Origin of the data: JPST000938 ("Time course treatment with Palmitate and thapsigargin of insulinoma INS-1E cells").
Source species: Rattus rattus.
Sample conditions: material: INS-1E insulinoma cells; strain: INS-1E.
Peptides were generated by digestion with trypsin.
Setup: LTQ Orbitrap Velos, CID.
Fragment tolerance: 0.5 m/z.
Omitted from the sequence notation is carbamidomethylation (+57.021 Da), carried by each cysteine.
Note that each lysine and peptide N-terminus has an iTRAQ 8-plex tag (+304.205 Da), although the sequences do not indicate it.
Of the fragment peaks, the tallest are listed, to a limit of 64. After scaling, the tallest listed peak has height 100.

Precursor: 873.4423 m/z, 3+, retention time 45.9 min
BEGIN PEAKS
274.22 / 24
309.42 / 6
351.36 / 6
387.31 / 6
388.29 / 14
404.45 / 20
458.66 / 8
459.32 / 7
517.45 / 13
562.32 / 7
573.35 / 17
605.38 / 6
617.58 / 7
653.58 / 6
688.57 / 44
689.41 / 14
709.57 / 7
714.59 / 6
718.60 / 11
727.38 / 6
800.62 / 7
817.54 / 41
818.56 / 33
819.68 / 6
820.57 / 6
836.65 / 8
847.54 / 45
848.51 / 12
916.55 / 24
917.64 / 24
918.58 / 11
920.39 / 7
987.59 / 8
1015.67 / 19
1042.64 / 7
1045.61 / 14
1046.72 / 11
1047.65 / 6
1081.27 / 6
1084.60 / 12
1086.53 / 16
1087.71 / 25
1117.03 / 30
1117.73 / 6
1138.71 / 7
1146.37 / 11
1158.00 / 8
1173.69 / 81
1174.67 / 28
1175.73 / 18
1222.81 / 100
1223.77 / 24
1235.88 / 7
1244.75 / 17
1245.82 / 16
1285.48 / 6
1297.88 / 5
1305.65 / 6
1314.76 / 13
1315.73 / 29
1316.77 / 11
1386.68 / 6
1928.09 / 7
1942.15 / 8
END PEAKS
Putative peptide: VLSNEPAASAAEEEVEDDALVR (prob. 99%)
PTMs: only the fixed ones
Molecular formula: C103[13C]7H180N29[15N]O43
Monoisotopic mass: 2617.3026 Da
Precursor mass error: +1.0 ppm
Intensity explained: 64%
Bond coverage: 19 of 21
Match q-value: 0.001
Measured neutral mass: 2617.305 Da
Fragment annotation:
BEGIN PEAKS
274.22 / 24 <y2>
309.42 / 6 <unassigned>
351.36 / 6 <unassigned>
387.31 / 6 <y3>
388.29 / 14 <unassigned>
404.45 / 20 <b1>
458.66 / 8 <unassigned>
459.32 / 7 <unassigned>
517.45 / 13 <b2>
562.32 / 7 <unassigned>
573.35 / 17 <y5>
605.38 / 6 <unassigned>
617.58 / 7 <unassigned>
653.58 / 6 <unassigned>
688.57 / 44 <y6>
689.41 / 14 <y6 13C>
709.57 / 7 <unassigned>
714.59 / 6 <unassigned>
718.60 / 11 <b4>
727.38 / 6 <unassigned>
800.62 / 7 <unassigned>
817.54 / 41 <y7>
818.56 / 33 <unassigned>
819.68 / 6 <unassigned>
820.57 / 6 <unassigned>
836.65 / 8 <unassigned>
847.54 / 45 <b5>
848.51 / 12 <b5 13C>
916.55 / 24 <y8>
917.64 / 24 <unassigned>
918.58 / 11 <unassigned>
920.39 / 7 <unassigned>
987.59 / 8 <a7>
1015.67 / 19 <b7>
1042.64 / 7 <y20-H2O 2+>
1045.61 / 14 <y9>
1046.72 / 11 <y9 13C>
1047.65 / 6 <unassigned>
1081.27 / 6 <b18 2+>
1084.60 / 12 <unassigned>
1086.53 / 16 <b8>
1087.71 / 25 <unassigned>
1117.03 / 30 <unassigned>
1117.73 / 6 <unassigned>
1138.71 / 7 <unassigned>
1146.37 / 11 <unassigned>
1158.00 / 8 <unassigned>
1173.69 / 81 <b9>
1174.67 / 28 <y10>
1175.73 / 18 <y10 13C>
1222.81 / 100 <b21 2+>
1223.77 / 24 <unassigned>
1235.88 / 7 <unassigned>
1244.75 / 17 <b10>
1245.82 / 16 <b10 13C>
1285.48 / 6 <unassigned>
1297.88 / 5 <unassigned>
1305.65 / 6 <unassigned>
1314.76 / 13 <unassigned>
1315.73 / 29 <b11>
1316.77 / 11 <b11 13C>
1386.68 / 6 <unassigned>
1928.09 / 7 <unassigned>
1942.15 / 8 <unassigned>
END PEAKS